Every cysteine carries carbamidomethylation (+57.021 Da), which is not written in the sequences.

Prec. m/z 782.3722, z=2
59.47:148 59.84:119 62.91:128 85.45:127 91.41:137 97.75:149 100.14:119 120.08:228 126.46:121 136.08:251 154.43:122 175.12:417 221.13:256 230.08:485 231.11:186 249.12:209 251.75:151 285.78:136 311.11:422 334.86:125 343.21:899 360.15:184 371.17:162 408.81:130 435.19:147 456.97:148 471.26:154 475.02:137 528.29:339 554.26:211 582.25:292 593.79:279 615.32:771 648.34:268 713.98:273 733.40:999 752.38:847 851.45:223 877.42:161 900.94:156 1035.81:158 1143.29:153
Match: FTEGFMVHSGQPAR
Certainty: 0.99
PTMs: none | Calculated mass: 1562.7300 Da | Error: -0.1 ppm | Bond coverage: 11 of 13 | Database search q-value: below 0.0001 | Precursor neutral mass: 1562.730 Da | Order not shown by the fragments: F1-T2, P12-A13
Peak identities:
59.47 148 n/a
59.84 119 n/a
62.91 128 n/a
85.45 127 n/a
91.41 137 n/a
97.75 149 n/a
100.14 119 n/a
120.08 228 imm(F)
126.46 121 n/a
136.08 251 n/a
154.43 122 n/a
175.12 417 y1
221.13 256 a2
230.08 485 n/a
231.11 186 b2-18
249.12 209 b2
251.75 151 n/a
285.78 136 n/a
311.11 422 n/a
334.86 125 n/a
343.21 899 y3
360.15 184 b3-18
371.17 162 n/a
408.81 130 n/a
435.19 147 b4
456.97 148 n/a
471.26 154 y4
475.02 137 n/a
528.29 339 y5
554.26 211 a5
582.25 292 b5
593.79 279 y11^2
615.32 771 y6
648.34 268 n/a
713.98 273 n/a
733.40 999 n/a
752.38 847 y7
851.45 223 y8
877.42 161 n/a
900.94 156 n/a
1035.81 158 n/a
1143.29 153 n/a

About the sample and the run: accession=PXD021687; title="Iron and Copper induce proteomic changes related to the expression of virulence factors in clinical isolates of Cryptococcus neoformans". Sample: Cryptococcus neoformans VNI. Recorded for this sample: strain: clinical isolate 2807 (VNI); material: cytoplasmic protein extract of yeast cells; medium: minimal medium. Cleaved with trypsin. These spectra were measured on Q Exactive HF.